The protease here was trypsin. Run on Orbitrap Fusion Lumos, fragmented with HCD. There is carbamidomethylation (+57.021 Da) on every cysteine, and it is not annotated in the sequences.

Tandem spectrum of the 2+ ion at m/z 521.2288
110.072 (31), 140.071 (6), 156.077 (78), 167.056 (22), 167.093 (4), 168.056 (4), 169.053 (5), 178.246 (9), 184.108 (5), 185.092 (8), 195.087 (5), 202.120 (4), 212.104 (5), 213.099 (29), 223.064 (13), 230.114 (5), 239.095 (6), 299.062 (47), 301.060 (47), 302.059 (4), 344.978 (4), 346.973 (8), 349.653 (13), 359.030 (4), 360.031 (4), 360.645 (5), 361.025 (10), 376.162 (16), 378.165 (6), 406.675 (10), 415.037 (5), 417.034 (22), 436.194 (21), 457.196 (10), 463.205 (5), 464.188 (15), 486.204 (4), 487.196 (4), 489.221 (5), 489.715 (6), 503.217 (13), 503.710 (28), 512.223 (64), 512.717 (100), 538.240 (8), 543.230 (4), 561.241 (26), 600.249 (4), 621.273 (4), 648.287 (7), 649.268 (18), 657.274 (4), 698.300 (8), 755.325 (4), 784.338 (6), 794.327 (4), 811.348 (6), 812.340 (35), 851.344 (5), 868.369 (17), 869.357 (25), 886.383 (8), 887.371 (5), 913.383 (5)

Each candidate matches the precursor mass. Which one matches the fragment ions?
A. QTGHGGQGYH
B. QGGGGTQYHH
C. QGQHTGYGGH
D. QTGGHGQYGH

Result: D, QTGGHGQYGH. b and y ions matched: 12 for A, 4 for B, 5 for C and 15 for D.

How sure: very high, 99%
Marked peaks: 110.07: H immonium | 156.08: y1 | 195.09: y2-H2O | 202.12: a2 | 212.10: b2-H2O | 213.10: y2 | 230.11: b2 | 349.65: y6²⁺ | 376.16: y3 | 378.17: y7²⁺ | 406.68: y8²⁺ | 457.20: y9²⁺ | 463.21: b5-H2O | 464.19: b5-NH3 | 487.20: y4-NH3 | 512.22: parent-H2O²⁺ | 512.72: parent-NH3²⁺ | 538.24: b6 | 561.24: y5 | 648.29: b7-H2O | 649.27: b7-NH3 | 698.30: y6 | 755.33: y7 | 811.35: b8-H2O | 812.34: y8 | 868.37: b9-H2O | 869.36: b9-NH3 | 886.38: b9 | 913.38: y9